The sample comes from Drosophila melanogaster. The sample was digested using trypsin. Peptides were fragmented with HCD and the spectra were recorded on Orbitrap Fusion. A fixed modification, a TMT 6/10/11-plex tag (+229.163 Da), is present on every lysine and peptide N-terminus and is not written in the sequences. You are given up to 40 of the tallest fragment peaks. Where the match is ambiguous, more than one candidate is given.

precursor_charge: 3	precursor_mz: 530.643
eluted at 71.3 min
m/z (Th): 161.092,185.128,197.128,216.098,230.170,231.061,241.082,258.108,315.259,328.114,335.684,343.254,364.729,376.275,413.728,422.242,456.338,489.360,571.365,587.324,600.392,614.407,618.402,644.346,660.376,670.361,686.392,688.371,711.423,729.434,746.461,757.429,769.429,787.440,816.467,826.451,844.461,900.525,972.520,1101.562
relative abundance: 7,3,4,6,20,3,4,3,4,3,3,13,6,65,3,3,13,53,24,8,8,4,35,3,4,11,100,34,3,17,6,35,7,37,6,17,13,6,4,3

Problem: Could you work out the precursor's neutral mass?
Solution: Multiplying (m/z − 1.00728) by 3 gives a neutral mass of 1588.907 Da.

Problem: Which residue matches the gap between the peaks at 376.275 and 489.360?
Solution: Here the gap is 113.085, a match for leucine or isoleucine (L/I) with its residue mass of 113.084.

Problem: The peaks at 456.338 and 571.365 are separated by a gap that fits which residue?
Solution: They sit 115.027 apart, and that matches aspartate (D) (residue mass 115.027).

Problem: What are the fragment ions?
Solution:
376.275,y1 +K
489.360,y2 +L
618.402,y3 +E
746.461,y4 +Q
343.254,b1 +L
456.338,b2 +L
571.365,b3 +D
686.392,b4 +D
757.429,b5 +A
844.461,b6 +S
972.520,b7 +Q
1101.562,b8 +E
600.392,y3-H2O
729.434,y4-NH3
364.729,y4-H2O(2+)
816.467,y5-NH3
826.451,b6-H2O
315.259,a1
216.098,int(SQ)
231.061,int(DD)
258.108,int(QE)
230.170,cleaved tag

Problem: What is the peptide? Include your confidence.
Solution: LLDDASQELK
Est. probability: 99%

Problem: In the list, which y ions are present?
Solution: y1, y2, y3 and y4.